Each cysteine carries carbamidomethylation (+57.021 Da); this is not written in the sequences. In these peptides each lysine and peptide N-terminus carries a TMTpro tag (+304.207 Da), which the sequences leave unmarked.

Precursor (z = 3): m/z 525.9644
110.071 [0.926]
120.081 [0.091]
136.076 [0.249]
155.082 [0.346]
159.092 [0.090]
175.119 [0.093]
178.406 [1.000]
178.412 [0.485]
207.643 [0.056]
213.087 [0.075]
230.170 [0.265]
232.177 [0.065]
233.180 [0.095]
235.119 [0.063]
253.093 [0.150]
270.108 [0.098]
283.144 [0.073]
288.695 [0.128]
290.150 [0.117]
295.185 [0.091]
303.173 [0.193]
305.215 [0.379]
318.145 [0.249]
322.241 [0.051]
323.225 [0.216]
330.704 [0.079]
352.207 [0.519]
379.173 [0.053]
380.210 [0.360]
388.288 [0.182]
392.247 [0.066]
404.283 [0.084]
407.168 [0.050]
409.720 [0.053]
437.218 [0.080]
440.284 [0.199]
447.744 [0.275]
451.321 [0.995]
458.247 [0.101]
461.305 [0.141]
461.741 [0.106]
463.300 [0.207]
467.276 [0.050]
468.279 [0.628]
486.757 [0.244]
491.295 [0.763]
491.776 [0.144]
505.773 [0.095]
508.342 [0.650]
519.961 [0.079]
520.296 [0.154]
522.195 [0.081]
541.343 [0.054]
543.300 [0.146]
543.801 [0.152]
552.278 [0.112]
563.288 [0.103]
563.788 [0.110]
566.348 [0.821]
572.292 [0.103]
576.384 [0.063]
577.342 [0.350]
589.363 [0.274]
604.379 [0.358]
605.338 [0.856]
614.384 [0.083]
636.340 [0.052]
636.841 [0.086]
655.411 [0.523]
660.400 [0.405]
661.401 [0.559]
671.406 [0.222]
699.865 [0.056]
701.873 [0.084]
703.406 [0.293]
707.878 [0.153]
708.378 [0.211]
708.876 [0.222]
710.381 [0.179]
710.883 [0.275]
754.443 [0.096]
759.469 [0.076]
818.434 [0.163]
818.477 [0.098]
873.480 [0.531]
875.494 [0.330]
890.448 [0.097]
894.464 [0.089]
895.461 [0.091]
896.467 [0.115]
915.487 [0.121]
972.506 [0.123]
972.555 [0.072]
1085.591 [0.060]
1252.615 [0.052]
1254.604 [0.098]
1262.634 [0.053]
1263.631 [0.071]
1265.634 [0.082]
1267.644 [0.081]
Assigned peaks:
* 451.321 = y1
* 566.348 = y2
* 703.406 = y3
* 352.207 = y3(2+)
* 818.434 = y4
* 409.720 = y4(2+)
* 915.487 = y5
* 458.247 = y5(2+)
* 972.506 = y6
* 486.757 = y6(2+)
* 1085.591 = y7
* 543.300 = y7(2+)
* 491.295 = b1
* 604.379 = b2
* 661.401 = b3
* 873.480 = b5
* 505.773 = b6(2+)
* 563.288 = b7(2+)
* 463.300 = a1
* 576.384 = a2
* 519.961 = p-18(3+)
* 270.108 = internal GPD
* 407.168 = internal GPDH
* 110.071 = Imm-H
* 159.092 = Imm-W
* 305.215 = intact tag
* 543.801 = y7(2+) isotope
* 563.788 = b7(2+) isotope
Call: WIGPDHDK
P(correct): 99%
Modified residues: only the fixed ones
Molecular formula: C60[13C]14H112N14[15N]4O19
Theoretical neutral mass: 1574.8702 Da
Mass error: +0.7 ppm
Matched intensity: 38%
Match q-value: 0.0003
From protein: Glucosidase 2 subunit beta (PRKCSH, P14314)
Protein positions: 452-459
Peptide ends: one end was not made by the enzyme
Order not shown by the fragments: none

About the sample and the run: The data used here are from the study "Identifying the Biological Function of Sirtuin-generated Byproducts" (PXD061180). The origin of the sample is Homo sapiens. Recorded for this sample: strain: HCT116; material: cell lysate; extract: soluble fraction after 48-58 °C heat gradient; multiplexed treatments: water control, O-acetyl-ADP-ribose, ADP-ribose, nicotinamide, NAD, AMP (1 mM each). Digested with trypsin. Spectra were recorded on Orbitrap Fusion Lumos using HCD fragmentation.